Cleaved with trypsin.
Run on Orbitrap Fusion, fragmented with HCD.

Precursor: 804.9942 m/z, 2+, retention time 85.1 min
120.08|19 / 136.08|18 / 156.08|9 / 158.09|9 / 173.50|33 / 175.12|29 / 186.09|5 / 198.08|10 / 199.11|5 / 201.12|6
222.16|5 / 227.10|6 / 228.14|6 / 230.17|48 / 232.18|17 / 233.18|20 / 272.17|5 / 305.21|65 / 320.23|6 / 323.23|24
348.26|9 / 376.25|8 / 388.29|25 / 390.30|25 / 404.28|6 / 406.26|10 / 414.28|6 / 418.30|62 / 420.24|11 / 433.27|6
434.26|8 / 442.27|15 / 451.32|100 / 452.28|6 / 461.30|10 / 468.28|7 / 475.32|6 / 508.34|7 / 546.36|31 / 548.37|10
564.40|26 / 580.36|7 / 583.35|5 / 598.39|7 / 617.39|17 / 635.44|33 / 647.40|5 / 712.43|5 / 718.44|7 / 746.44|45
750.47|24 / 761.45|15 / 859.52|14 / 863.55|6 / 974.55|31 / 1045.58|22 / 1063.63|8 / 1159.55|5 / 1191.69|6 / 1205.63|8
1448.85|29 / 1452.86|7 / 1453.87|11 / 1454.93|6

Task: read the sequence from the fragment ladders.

The uncharged mass of the precursor at m/z 804.9942 (2+) is 1607.974 Da.

Reading the y ions from the C-terminus, with water plus a proton (19.018) as the start:
y1 451.32: +432.30 = K(+304.21)
y2 564.40: +113.08 = L/I
y3 635.44: +71.04 = A
y4 750.47: +115.03 = D
y5 863.55: +113.08 = L/I
y7 1063.63: +200.08 = perhaps A + E (order unknown)
y8 1191.69: +128.06 = Q
Interval from the last y ion to the full peptide (MH+): 417.29 = L/I with the terminal +304.21

Series: b; read from: N-terminus; start: a proton (1.007):
b1 418.30: +417.29 = L/I with the terminal +304.21
b2 546.36: +128.06 = Q
b3 617.39: +71.03 = A
b4 746.44: +129.05 = E
b5 859.52: +113.08 = L/I
b6 974.55: +115.03 = D
b7 1045.58: +71.03 = A
MH+ - H2O - last b ion: 545.39 = perhaps K(+304.21) + L/I (order unknown)

The peptide that matches is (+304.21)-LQAEIDALK(+304.21), with a calculated mass of 1607.974 Da. Telling L from I takes more than these masses.

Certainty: 0.99
Matched peaks:
* 305.21 = cleaved tag
* 390.30 = a1
* 418.30 = b1
* 451.32 = y1
* 546.36 = b2
* 564.40 = y2
* 617.39 = b3
* 635.44 = y3
* 718.44 = a4
* 746.44 = b4
* 750.47 = y4
* 859.52 = b5
* 863.55 = y5
* 974.55 = b6
* 1045.58 = b7
* 1063.63 = y7
* 1191.69 = y8